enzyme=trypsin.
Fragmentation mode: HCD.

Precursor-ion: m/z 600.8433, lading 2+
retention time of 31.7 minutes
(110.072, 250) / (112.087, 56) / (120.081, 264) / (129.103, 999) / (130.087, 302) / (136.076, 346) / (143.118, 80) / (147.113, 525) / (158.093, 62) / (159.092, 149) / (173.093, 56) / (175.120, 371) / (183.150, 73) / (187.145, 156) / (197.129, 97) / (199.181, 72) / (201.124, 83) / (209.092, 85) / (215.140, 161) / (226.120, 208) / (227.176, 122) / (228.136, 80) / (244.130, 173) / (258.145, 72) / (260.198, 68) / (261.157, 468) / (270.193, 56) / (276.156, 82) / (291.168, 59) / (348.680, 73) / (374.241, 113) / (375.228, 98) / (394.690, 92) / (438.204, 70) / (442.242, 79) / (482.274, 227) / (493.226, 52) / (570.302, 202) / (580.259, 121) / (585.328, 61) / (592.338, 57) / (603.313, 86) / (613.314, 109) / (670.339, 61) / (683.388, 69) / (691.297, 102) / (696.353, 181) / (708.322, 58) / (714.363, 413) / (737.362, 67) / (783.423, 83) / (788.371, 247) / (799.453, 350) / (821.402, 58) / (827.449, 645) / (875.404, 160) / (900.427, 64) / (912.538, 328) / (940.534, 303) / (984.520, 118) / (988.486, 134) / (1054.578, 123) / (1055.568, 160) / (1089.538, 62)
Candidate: RIPDMTIINK
Assignment confidence: 0.70
Other possibilities: RIPDMTLINK (0.30)
These differ only by I and L, which have the same mass.
Precursor neutral mass: 1199.672 Da
Peak assignments (top candidate): 112.087 is immonium R-NH3; 129.103 is y1-H2O+; 130.087 is y1-NH3+; 147.113 is y1+; 244.130 is y2-NH3+; 261.157 is y2+; 270.193 is b2+; 348.680 is b6-H2O++; 374.241 is y3+; 482.274 is b4+; 613.314 is b5+; 696.353 is b6-H2O+; 714.363 is b6+; 799.453 is a7+; 827.449 is b7+; 912.538 is a8+; 940.534 is b8+; 1054.578 is b9+